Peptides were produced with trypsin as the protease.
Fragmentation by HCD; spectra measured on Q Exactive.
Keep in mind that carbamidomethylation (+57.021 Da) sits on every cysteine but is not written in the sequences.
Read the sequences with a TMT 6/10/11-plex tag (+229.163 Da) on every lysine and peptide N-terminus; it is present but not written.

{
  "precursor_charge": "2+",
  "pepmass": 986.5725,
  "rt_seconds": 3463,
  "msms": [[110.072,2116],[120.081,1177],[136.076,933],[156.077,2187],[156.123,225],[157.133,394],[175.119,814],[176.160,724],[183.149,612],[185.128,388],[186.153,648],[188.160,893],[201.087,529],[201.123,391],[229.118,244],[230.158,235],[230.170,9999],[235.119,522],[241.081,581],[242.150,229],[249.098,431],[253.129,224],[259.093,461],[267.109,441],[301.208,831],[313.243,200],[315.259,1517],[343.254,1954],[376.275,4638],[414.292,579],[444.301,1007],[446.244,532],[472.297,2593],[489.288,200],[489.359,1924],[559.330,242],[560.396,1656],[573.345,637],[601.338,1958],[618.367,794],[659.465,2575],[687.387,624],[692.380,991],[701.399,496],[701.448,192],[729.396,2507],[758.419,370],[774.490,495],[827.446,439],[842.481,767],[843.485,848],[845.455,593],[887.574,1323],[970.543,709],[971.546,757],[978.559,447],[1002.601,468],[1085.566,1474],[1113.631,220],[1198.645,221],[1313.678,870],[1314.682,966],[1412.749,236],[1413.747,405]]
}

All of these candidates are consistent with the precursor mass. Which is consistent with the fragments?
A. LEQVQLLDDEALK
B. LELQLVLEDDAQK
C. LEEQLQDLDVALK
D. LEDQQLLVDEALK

Answer: C, LEEQLQDLDVALK. Series b and y, matched ions: 7 for A, 3 for B, 17 for C and 6 for D.

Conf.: very high
Fragment matches:
internal-AL-CO	157.133
internal-AL	185.128
internal-DL-CO	201.123
internal-DL	229.118
cleaved tag	230.170
internal-EE-H2O	241.081
internal-QL	242.150
internal-EE	259.093
a1	315.259
b1	343.254
y1	376.275
a2	444.301
b2	472.297
y2	489.359
y3	560.396
a3	573.345
b3	601.338
y4	659.465
a4	701.399
b4	729.396
y5	774.490
b5	842.481
y6	887.574
b6	970.543
b6 isotope	971.546
y7	1002.601
b7	1085.566
y8-NH3	1113.631
b8	1198.645
b9	1313.678
b9 isotope	1314.682
b10	1412.749
b10 isotope	1413.747